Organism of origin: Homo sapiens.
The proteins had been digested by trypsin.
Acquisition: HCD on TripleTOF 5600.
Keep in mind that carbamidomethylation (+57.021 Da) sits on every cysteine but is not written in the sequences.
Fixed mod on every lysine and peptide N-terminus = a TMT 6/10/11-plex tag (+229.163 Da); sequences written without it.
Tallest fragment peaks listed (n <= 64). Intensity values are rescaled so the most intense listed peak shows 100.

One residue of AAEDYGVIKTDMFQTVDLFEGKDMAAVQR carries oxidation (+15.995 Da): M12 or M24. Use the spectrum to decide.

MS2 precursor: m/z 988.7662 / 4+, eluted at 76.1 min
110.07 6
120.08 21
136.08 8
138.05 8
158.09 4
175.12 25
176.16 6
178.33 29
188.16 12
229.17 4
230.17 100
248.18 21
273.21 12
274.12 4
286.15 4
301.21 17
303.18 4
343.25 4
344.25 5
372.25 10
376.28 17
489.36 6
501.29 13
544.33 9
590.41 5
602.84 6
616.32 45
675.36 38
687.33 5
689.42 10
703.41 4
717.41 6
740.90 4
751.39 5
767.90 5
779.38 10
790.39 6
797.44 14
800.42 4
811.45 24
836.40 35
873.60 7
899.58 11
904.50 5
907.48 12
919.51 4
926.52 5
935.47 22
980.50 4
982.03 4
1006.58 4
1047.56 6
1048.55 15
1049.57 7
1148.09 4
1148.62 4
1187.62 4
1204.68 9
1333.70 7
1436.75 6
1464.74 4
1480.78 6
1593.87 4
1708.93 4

A fit to y12^2+ at 797.44, y9 at 1204.68 and y10 at 1333.70 is obtained with M12 and not with M24. Position of the modification: M12. Written out: AAEDYGVIKTDM(ox)FQTVDLFEGKDMAAVQR.

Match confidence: 99%
Explained peaks:
mz,ion
230.17,whole tag
616.32,b4
675.36,y6
836.40,b6
175.12,y1
811.45,b11^2+
935.47,b7
120.08,Imm-F
301.21,b1
1048.55,b8
797.44,y12^2+
501.29,b3
273.21,a1
907.48,a7
372.25,b2
779.38,b5
1204.68,y9
544.33,y5
136.08,Imm-Y
1333.70,y10
1480.78,y11
602.84,y9^2+
790.39,y7
904.50,y14^2+
751.39,a5
344.25,a2
274.12,internal MAA
303.18,y2
286.15,y2-NH3
703.41,b9^2+
158.09,y1-NH3
740.90,y11^2+
1593.87,y12